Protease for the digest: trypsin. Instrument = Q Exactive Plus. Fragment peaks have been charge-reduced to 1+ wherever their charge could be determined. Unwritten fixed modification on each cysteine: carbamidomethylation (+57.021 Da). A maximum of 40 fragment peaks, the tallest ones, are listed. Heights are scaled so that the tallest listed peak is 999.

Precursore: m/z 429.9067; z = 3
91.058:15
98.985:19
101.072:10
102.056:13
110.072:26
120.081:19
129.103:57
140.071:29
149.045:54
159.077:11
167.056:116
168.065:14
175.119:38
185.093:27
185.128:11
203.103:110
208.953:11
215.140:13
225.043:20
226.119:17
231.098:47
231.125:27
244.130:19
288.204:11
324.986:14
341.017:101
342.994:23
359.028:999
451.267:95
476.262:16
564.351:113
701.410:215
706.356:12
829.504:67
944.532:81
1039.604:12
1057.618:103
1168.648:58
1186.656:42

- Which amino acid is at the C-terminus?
  R, arginine.

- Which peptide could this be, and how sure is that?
  TEIDKHIYLR (near certain)

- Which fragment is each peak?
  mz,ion
102.056,Imm-E
110.072,Imm-H
175.119,y1
203.103,a2
231.098,b2
288.204,y2
451.267,y3
564.351,y4
701.410,y5
706.356,b6-18
829.504,y6
944.532,y7
1039.604,y8-18
1057.618,y8
1168.648,y9-18
1186.656,y9